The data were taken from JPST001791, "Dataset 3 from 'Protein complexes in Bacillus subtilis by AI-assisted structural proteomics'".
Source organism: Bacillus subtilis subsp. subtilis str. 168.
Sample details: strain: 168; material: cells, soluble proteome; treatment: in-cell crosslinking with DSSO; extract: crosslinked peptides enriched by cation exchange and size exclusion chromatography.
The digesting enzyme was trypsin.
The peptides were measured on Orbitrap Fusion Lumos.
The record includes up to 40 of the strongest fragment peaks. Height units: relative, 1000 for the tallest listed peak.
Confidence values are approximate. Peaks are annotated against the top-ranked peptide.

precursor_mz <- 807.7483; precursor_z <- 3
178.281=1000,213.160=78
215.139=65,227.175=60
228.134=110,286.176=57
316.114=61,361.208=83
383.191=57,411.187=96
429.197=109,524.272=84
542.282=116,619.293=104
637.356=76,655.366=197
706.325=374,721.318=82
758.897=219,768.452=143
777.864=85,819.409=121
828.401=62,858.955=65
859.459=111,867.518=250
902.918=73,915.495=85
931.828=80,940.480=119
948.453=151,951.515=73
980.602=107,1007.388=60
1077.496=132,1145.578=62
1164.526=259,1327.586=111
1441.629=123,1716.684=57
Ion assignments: 361.208 -> y3 +DVK, 619.293 -> y5 +EE, 706.325 -> y6 +S, 819.409 -> y7 +L, 948.453 -> y8 +E, 1077.496 -> y9 +E, 1164.526 -> y10 +S, 1327.586 -> y11 +Y, 1441.629 -> y12 +N, 721.318 -> y12++, 777.864 -> y13++ +L, 940.480 -> y16++ +LLV, 316.114 -> b3 +EAD, 429.197 -> b4 +L, 542.282 -> b5 +I, 655.366 -> b6 +L, 768.452 -> b7 +L, 867.518 -> b8 +V, 980.602 -> b9 +L, 411.187 -> b4-H2O, 524.272 -> b5-H2O, 637.356 -> b6-H2O, 213.160 -> LV internal, 227.175 -> LI internal, 228.134 -> LN internal
Putative peptide: EADLILLVLNYSEELSEEDVK (confidence 99%)
PTMs: none | Elemental formula: C107H173N23O40 | Calculated mass: 2420.2210 Da | Precursor mass error: +0.8 ppm | Matched intensity: 60% | Backbone bonds with an ion: 15 of 20 | Protein's organism: Bacillus subtilis | Stretches of unproven order: E1-D3, D19-K21